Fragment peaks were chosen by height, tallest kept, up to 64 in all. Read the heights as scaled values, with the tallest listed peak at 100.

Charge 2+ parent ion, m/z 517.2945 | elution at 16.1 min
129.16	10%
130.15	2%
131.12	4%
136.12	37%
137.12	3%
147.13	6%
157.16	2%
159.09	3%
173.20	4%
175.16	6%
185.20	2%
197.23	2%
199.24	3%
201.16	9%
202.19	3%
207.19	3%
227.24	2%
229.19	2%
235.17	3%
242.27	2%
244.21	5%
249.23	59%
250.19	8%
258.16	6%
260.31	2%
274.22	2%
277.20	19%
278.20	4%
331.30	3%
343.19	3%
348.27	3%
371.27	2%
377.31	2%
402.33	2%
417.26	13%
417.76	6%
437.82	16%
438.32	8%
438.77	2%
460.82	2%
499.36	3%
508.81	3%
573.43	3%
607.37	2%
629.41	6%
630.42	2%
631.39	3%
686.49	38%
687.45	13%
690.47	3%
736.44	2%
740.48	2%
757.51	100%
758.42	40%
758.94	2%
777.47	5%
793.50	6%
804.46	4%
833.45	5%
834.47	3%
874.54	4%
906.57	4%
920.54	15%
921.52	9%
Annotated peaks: y1 +R (175.16), y2 +V (274.22), y3 +Q (402.33), y5 +LN (629.41), y6 +G (686.49), y7 +A (757.51), y8 +Y (920.54), y8 2+ (460.82), b2 +LY (277.20), b3 +A (348.27), y1-H2O (157.16), y4-NH3 (499.36), y7-NH3 (740.48), a2 (249.23), a4 (377.31), imm. Y (136.12), y5 iso1 (630.42), y6 iso1 (687.45), y7 iso1 (758.42), y8 iso1 (921.52)
Suggested sequence: LYAGLNQVR (99%)
PTMs: none; Chemical formula: C46H76N14O13; Mass error: +2.7 ppm; Bonds covered: 7 of 8; Order not fixed by the main ion series: L5-N6

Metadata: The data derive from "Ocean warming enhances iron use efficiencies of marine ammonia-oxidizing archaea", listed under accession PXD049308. The sample originates from Nitrosopumilus maritimus SCM1. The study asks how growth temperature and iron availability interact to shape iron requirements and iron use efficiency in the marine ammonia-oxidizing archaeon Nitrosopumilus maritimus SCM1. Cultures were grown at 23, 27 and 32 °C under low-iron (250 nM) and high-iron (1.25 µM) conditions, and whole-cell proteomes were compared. Recorded for this sample: strain: SCM1; material: whole cells; medium: trace metal clean medium with 1 mM ammonia. Digested with trypsin. Acquired on Orbitrap Fusion. Fragment tolerance: 0.5 m/z.